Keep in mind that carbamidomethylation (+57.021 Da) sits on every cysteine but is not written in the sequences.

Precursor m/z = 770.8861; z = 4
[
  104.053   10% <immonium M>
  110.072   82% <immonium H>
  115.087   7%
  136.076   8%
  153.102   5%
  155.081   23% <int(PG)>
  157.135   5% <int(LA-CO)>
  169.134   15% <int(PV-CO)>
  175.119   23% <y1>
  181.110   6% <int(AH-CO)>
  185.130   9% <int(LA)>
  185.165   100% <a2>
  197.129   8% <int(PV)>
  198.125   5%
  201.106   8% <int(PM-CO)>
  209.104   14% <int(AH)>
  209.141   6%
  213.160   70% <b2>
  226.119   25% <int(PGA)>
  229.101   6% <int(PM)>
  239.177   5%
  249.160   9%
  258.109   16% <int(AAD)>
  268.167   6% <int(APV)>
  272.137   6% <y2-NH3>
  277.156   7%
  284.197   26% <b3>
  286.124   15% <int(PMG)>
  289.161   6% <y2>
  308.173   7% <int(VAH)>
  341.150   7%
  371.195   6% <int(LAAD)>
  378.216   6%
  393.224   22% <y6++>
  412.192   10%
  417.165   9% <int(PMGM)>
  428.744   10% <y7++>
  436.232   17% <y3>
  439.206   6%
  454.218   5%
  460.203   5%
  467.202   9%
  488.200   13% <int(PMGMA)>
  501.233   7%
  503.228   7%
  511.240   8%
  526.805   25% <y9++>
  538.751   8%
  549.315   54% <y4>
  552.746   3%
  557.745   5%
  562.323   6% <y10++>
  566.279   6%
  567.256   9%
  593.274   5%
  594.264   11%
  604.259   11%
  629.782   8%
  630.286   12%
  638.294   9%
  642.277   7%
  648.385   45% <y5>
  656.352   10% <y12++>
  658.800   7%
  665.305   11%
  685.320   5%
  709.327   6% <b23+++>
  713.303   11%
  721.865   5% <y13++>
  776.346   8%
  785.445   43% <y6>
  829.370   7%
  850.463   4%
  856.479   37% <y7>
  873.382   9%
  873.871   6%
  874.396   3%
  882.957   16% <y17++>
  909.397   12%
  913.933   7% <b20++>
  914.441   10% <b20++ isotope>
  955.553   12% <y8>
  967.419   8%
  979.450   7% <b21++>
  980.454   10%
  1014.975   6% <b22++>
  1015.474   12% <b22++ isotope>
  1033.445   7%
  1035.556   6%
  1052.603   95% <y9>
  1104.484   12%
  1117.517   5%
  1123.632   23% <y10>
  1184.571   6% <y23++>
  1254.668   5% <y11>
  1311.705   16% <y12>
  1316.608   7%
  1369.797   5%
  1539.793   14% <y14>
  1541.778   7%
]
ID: VLAADATAHANSGHPGAPMGMAPVAHVLFNR [99%]
Monoisotopic mass: 3079.5233 Da; Matched intensity: 74%; Cleavages seen: 18 of 30; Protein match: Transketolase (NCU01328, F5HDV2); Protein positions: 17-47; Species: Neurospora crassa; Precursor neutral mass: 3079.515 Da; Stretches of unproven order: V1-L2, A4-A8, H9-H14, P15-A17

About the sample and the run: The specimen is from Neurospora crassa. Experimental condition: strain: FGSC 2489; genotype: wild type; medium: Vogel's salts, pre-grown on 2% sucrose; treatment: D-galacturonic acid + L-rhamnose; dose: 1 mM each; time: 2 minute. Protease: trypsin. Acquisition was done on Q Exactive.